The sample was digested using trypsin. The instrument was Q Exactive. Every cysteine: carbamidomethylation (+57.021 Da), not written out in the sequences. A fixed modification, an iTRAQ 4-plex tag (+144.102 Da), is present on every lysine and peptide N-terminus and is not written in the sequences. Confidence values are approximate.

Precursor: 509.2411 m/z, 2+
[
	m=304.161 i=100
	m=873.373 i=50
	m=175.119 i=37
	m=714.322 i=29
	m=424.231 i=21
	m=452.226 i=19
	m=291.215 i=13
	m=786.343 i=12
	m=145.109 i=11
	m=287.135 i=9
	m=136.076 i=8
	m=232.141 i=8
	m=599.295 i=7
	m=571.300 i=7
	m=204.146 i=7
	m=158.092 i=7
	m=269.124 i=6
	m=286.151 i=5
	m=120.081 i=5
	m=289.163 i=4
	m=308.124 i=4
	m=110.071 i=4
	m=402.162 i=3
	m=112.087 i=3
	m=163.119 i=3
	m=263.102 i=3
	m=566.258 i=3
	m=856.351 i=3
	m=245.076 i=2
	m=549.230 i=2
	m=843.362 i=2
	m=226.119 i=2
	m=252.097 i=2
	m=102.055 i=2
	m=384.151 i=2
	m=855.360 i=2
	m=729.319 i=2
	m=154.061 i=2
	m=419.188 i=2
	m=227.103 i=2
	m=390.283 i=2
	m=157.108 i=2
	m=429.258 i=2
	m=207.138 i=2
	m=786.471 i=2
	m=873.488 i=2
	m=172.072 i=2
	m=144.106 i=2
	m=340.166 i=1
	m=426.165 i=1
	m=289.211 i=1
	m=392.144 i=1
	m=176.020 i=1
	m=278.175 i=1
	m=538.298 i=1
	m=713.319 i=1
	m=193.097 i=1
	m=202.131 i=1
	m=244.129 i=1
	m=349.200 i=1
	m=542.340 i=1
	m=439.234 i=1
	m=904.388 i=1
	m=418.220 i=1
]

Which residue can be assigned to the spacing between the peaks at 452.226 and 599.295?
Between the peaks lies a gap of 147.069, matching phenylalanine (F), for which the residue mass is 147.068.

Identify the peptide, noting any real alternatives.
SGYFDER - 99%

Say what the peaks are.
175.119 is y1, 304.161 is y2, 419.188 is y3, 566.258 is y4, 729.319 is y5, 786.343 is y6, 232.141 is b1, 289.163 is b2, 452.226 is b3, 599.295 is b4, 714.322 is b5, 843.362 is b6, 157.108 is y1-H2O, 158.092 is y1-NH3, 286.151 is y2-H2O, 287.135 is y2-NH3, 402.162 is y3-NH3, 549.230 is y4-NH3, 204.146 is a1, 424.231 is a3, 571.300 is a4, 245.076 is int(DE), 263.102 is int(FD), 392.144 is int(FDE), 426.165 is int(YFD), 102.055 is imm. E, 112.087 is imm. R-NH3, 120.081 is imm. F, 136.076 is imm. Y, 145.109 is tag ion

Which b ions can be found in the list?
b1, b2, b3, b4, b5 and b6.

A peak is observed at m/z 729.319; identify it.
At m/z 729.319 the ion is y5, which denotes the last 5 residues (YFDER), charge 1+.

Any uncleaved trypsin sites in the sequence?
Count: 0.

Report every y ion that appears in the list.
y1, y2, y3, y4, y5 and y6.